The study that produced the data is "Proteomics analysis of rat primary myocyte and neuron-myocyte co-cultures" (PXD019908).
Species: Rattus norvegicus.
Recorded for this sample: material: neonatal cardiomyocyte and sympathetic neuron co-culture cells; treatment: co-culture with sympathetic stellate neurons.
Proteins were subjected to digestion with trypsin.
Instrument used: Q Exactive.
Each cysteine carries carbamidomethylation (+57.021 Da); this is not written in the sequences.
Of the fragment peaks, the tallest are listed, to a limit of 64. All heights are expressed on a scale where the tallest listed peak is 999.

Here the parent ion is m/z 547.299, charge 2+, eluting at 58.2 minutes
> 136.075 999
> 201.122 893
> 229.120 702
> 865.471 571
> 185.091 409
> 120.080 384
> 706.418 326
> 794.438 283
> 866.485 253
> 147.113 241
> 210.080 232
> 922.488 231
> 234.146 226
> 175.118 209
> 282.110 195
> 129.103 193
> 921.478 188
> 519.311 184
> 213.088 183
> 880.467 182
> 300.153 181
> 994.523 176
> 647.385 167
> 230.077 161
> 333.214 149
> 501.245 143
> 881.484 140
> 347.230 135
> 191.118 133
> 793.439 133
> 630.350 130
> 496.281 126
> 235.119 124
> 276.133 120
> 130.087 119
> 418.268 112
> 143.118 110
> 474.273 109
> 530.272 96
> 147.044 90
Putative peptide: VEAFQTAISK
Conf.: firm, 99%
Modifications: none; Elemental formula: C49H80N12O16; Calculated mass: 1092.5815 Da; Intensity explained: 49%; Bond coverage: 9 of 9; Measured neutral mass: 1092.583 Da
Fragment matches: 120.080 [immonium F], 129.103 [y1-H2O], 130.087 [y1-NH3], 147.113 [y1], 201.122 [a2], 229.120 [b2], 234.146 [y2], 276.133 [int. FQ], 300.153 [b3], 347.230 [y3], 418.268 [y4], 519.311 [y5], 630.350 [y6-NH3], 647.385 [y6], 794.438 [y7], 865.471 [y8], 994.523 [y9]